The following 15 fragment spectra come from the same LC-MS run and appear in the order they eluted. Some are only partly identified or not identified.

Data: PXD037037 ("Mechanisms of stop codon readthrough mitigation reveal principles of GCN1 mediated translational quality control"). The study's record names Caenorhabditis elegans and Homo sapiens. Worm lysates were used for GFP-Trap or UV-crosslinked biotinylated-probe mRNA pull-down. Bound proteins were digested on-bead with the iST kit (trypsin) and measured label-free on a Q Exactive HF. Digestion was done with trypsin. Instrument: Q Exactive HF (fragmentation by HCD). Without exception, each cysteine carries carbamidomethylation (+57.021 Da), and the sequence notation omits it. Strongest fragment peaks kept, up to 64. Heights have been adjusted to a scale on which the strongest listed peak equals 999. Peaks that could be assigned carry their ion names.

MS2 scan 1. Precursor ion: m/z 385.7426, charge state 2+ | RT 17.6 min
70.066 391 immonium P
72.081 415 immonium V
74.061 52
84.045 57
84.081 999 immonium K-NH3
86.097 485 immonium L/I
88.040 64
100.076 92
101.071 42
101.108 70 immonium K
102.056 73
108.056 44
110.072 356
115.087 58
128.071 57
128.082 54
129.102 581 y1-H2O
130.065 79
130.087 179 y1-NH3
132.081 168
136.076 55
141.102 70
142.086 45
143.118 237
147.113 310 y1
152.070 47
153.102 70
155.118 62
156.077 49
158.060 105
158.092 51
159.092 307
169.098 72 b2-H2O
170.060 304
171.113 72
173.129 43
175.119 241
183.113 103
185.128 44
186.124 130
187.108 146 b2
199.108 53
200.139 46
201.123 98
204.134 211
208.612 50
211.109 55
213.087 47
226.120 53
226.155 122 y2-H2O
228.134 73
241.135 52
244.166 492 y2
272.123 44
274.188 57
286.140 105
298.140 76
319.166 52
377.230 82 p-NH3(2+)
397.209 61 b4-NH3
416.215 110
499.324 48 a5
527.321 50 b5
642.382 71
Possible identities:
  VSINIPK (very low, 30%)
  KADVLPK (very low, 30%)

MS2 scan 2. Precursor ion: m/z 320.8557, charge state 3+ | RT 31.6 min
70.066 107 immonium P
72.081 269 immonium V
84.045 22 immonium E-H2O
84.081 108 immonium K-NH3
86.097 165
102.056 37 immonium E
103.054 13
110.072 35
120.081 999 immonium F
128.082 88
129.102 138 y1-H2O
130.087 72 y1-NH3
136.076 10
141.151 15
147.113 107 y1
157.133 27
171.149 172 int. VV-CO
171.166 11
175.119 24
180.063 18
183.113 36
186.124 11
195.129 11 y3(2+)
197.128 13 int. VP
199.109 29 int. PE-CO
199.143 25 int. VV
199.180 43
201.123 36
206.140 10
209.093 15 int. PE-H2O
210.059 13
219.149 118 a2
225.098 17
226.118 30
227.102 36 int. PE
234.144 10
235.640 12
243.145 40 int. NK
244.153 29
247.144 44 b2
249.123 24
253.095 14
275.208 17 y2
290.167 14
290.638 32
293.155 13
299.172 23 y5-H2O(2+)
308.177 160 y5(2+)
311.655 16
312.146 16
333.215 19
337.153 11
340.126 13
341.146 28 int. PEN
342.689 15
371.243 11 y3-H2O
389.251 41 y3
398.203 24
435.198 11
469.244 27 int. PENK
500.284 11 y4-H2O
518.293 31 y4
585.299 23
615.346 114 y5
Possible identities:
  FVVPENKK (very high, 99%)

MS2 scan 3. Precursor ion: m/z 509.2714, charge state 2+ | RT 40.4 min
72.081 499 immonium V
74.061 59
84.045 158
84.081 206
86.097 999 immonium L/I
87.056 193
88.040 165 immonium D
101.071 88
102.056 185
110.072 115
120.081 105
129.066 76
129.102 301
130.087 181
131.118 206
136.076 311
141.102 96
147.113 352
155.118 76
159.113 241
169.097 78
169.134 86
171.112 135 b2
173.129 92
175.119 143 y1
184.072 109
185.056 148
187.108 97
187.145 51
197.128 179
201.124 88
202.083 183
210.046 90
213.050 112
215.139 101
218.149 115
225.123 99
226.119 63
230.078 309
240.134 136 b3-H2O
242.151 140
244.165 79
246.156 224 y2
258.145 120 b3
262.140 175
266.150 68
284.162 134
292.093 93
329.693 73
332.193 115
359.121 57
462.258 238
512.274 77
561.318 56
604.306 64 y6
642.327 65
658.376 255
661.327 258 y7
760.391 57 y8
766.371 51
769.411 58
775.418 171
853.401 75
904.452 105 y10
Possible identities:
  IGSVGSVGDAR (very high, 99%)

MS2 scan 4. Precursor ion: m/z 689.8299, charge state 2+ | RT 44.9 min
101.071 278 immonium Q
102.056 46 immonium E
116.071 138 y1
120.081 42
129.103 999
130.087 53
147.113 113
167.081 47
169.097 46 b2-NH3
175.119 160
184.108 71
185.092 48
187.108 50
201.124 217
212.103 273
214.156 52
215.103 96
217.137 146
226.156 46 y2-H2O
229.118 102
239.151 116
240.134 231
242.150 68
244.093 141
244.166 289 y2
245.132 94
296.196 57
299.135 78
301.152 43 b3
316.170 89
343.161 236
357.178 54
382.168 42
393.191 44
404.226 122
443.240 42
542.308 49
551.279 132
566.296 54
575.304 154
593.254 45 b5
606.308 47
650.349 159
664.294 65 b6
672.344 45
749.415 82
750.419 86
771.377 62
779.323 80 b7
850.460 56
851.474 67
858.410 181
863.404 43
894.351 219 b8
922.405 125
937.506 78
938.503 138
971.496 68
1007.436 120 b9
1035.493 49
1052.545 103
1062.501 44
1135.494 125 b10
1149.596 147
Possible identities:
  KGDEYADDLQKP (very high, 99%)

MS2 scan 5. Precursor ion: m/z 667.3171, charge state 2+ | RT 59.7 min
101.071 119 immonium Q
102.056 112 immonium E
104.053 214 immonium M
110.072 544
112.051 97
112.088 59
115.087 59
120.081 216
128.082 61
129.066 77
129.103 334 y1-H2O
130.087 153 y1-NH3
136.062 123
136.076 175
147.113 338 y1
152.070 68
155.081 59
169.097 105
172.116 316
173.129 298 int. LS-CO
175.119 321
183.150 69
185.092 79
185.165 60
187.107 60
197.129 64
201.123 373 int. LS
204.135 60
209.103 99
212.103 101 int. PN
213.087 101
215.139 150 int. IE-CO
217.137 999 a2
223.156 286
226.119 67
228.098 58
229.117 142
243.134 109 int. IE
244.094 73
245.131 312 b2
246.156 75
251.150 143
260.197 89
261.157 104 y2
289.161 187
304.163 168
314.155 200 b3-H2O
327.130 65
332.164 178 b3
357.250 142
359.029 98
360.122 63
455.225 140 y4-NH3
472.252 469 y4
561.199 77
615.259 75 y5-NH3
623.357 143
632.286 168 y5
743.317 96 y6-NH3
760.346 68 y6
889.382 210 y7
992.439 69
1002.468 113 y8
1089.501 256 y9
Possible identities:
  MLSIEQCPNNK (very high, 99%)

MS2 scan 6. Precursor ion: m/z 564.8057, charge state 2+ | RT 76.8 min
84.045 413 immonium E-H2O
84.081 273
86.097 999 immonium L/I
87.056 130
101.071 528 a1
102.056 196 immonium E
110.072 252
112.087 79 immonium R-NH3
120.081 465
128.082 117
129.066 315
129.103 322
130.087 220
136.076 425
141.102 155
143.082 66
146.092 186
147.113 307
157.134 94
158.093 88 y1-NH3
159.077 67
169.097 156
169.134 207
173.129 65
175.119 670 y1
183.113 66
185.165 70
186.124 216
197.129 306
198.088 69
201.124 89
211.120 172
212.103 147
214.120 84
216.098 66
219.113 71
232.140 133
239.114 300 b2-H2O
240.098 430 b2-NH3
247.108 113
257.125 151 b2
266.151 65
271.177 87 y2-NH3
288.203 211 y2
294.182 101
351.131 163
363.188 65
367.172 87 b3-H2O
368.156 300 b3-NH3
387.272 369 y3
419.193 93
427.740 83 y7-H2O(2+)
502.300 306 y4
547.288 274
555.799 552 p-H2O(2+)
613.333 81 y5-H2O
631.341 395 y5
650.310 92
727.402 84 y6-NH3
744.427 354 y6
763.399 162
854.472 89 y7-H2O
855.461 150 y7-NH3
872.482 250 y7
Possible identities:
  QQQLEDVLR (very high, 99%)

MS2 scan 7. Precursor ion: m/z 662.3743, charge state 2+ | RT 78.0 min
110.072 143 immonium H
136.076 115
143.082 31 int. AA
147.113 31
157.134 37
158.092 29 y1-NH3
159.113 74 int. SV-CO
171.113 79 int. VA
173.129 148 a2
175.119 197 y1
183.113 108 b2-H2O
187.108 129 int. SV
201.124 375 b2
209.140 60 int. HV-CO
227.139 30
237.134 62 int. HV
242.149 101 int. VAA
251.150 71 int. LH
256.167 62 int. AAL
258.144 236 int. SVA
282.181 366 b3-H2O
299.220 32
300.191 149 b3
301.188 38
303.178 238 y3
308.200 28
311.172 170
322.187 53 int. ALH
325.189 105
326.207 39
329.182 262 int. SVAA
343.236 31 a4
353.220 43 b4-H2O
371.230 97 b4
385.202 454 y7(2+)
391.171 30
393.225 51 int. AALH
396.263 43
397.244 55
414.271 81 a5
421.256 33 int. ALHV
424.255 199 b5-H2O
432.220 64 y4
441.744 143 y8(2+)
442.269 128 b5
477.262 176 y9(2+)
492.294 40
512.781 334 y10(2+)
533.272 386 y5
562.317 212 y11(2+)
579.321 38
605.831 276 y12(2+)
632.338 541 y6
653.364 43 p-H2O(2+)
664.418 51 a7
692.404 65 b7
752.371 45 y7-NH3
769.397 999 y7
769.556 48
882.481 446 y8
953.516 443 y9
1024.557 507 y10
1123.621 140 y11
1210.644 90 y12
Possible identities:
  ISVAALHVTEGAR (very high, 99%)

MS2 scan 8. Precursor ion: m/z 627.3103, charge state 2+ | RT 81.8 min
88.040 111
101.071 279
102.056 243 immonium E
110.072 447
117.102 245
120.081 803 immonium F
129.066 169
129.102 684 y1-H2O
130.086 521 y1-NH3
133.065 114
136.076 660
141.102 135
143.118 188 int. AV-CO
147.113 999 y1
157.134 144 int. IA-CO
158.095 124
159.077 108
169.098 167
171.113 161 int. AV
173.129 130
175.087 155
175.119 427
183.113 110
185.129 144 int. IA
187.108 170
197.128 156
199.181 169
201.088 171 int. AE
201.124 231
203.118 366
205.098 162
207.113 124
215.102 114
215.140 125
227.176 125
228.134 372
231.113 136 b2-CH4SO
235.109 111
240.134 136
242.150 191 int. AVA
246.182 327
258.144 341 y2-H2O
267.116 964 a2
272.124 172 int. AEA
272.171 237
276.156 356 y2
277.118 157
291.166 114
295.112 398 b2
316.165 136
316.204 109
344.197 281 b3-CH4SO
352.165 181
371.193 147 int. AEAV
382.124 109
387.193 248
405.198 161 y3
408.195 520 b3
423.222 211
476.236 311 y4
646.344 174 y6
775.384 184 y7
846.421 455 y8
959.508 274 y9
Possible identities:
  M[+15.9949]FIAEAVAEEK (very high, 99%)

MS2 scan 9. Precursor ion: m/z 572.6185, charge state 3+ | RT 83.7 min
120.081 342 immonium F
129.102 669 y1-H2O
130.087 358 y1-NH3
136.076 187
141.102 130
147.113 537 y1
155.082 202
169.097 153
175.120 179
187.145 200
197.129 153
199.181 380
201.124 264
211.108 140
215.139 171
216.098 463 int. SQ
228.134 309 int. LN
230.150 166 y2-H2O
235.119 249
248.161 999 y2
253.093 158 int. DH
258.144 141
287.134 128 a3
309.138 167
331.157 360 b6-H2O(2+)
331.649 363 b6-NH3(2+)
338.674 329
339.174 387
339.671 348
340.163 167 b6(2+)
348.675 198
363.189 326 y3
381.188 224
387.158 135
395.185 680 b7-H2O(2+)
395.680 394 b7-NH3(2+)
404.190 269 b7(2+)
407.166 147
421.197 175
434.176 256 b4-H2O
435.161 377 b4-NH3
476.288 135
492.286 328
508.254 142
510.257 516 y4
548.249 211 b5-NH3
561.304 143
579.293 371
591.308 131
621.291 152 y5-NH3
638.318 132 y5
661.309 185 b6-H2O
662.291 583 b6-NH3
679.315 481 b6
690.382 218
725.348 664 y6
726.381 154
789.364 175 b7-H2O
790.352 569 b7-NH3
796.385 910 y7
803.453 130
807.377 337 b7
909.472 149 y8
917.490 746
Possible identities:
  QADHLNQLASQFDTK (very high, 99%)

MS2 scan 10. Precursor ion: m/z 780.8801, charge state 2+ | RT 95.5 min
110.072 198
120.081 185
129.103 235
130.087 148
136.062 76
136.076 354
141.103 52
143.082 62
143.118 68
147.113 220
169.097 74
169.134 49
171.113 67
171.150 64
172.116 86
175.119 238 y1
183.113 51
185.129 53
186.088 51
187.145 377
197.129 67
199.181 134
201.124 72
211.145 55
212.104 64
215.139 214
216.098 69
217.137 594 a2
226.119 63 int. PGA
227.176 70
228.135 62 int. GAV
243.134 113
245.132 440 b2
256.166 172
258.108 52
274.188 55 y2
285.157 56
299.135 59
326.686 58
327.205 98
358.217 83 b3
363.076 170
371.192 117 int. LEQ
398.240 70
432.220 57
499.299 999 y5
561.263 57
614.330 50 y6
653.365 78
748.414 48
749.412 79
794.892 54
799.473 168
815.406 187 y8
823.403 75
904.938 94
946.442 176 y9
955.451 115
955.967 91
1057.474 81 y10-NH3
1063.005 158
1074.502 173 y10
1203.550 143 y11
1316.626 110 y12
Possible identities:
  MILEQMSNDPGAVR (very high, 99%)

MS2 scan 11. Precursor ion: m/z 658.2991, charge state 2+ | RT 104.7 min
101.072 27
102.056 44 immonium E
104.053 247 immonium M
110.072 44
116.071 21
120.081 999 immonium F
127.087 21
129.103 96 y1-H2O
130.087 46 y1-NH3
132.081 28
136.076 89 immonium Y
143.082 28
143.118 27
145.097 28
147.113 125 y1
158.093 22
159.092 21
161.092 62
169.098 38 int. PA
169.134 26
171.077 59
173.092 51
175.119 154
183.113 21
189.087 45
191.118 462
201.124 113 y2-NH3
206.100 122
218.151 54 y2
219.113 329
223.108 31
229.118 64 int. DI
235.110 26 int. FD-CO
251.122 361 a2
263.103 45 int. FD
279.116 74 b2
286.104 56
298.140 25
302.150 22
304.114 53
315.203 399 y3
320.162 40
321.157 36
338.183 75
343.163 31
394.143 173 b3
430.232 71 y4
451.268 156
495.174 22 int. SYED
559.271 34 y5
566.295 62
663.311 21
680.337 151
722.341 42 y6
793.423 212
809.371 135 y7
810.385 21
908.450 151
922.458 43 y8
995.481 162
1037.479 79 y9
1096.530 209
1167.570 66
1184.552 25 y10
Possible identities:
  MFDISYEDPAK (very high, 99%)

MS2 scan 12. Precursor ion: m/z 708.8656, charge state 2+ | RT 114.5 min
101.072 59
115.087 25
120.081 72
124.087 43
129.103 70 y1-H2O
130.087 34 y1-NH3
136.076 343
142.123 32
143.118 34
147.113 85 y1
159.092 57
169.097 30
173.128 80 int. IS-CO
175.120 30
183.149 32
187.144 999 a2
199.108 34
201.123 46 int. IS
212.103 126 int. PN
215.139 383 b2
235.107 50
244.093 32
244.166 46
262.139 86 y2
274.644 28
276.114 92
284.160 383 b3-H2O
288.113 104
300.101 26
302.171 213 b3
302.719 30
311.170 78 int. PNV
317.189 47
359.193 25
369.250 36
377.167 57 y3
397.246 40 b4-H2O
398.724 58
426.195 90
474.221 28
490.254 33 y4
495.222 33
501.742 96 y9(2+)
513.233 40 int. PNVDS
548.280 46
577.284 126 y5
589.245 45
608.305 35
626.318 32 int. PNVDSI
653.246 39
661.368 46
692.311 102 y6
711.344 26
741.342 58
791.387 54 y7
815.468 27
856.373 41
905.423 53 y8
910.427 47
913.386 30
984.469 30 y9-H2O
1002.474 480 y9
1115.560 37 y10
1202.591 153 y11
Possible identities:
  TISLPNVDSIDDK (very high, 99%)

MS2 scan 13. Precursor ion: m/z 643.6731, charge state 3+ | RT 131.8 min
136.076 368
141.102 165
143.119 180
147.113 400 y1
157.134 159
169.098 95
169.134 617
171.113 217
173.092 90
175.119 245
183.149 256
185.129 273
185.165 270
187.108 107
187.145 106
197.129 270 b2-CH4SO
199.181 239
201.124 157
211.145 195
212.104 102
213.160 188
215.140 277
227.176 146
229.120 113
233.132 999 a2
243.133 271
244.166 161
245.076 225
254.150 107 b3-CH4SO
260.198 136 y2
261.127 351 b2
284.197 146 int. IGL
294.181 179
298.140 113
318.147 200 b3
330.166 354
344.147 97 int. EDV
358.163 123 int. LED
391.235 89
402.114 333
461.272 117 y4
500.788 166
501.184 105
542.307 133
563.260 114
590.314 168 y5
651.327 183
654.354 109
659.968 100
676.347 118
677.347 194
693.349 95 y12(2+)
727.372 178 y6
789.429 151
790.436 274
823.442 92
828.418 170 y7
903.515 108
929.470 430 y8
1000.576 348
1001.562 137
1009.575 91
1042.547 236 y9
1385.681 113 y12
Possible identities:
  M[+15.9949]IGLLEDVITTHESNIK (very high, 99%)

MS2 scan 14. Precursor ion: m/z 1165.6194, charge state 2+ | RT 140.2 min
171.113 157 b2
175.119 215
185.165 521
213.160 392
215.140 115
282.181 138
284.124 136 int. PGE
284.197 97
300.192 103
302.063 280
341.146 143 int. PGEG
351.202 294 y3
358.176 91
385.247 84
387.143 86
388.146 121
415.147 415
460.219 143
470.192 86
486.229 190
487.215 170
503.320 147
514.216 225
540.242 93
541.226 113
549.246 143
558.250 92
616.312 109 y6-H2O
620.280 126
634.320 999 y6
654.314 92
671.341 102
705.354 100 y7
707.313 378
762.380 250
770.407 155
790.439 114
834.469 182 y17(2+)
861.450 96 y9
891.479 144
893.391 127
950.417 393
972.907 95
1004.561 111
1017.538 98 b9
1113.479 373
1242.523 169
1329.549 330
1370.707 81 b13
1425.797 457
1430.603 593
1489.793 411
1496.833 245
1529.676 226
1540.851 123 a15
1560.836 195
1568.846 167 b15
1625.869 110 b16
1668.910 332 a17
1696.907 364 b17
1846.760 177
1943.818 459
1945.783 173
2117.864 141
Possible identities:
  GITFEDVRVPAANVVGAPGEGFK (high, 90%)

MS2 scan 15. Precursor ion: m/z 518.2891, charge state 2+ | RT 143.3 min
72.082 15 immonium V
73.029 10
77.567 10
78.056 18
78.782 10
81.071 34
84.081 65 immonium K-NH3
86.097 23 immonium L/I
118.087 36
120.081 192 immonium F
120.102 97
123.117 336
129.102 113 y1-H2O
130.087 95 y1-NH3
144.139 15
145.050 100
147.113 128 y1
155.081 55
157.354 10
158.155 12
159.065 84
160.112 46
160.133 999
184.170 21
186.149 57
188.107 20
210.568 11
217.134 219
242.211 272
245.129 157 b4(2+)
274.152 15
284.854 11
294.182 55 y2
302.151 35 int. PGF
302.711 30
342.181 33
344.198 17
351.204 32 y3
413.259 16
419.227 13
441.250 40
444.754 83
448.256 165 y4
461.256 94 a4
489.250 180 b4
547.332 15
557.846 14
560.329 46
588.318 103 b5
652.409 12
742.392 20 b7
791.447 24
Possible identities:
  LCSKVPGFK (very high, 98%)